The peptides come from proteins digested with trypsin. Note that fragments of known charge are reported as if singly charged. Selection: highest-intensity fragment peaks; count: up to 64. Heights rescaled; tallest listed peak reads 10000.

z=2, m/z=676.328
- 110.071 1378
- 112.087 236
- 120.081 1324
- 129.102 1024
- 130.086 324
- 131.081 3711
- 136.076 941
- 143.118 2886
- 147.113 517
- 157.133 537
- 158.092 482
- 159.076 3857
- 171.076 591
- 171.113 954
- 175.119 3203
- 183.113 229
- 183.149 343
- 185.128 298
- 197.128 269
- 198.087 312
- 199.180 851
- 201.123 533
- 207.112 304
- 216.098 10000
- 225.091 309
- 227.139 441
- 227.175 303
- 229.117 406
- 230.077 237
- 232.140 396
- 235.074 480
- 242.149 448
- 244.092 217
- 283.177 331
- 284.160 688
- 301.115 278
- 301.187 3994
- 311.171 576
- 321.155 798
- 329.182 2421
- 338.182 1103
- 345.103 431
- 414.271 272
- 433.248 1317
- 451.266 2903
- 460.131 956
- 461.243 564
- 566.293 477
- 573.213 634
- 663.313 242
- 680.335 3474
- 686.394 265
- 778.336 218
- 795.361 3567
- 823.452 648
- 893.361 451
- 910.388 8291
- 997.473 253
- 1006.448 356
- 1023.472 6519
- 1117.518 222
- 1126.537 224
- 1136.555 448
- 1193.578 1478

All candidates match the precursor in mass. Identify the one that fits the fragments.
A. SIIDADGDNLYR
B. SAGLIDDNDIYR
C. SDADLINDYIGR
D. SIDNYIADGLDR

B, namely SAGLIDDNDIYR. In terms of matched b and y ions, the counts are 5 for A, 13 for B, 2 for C and 2 for D.

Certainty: 99%
Labelled peaks: 112.087 imm. R-NH3 | 131.081 a2 | 136.076 imm. Y | 143.118 internal GL-CO | 158.092 y1-NH3 | 159.076 b2 | 171.113 internal GL | 175.119 y1 | 198.087 b3-H2O | 199.180 internal LI-CO | 201.123 internal ID-CO | 216.098 b3 | 227.175 internal LI | 229.117 internal ID | 230.077 internal DN | 242.149 internal AGL | 301.187 a4 | 311.171 b4-H2O | 321.155 y2-NH3 | 329.182 b4 | 338.182 y2 | 345.103 internal DDN | 451.266 y3 | 460.131 internal DDND | 566.293 y4 | 663.313 y5-NH3 | 680.335 y5 | 778.336 y6-NH3 | 795.361 y6 | 893.361 y7-NH3 | 910.388 y7 | 1006.448 y8-NH3 | 1023.472 y8 | 1136.555 y9 | 1193.578 y10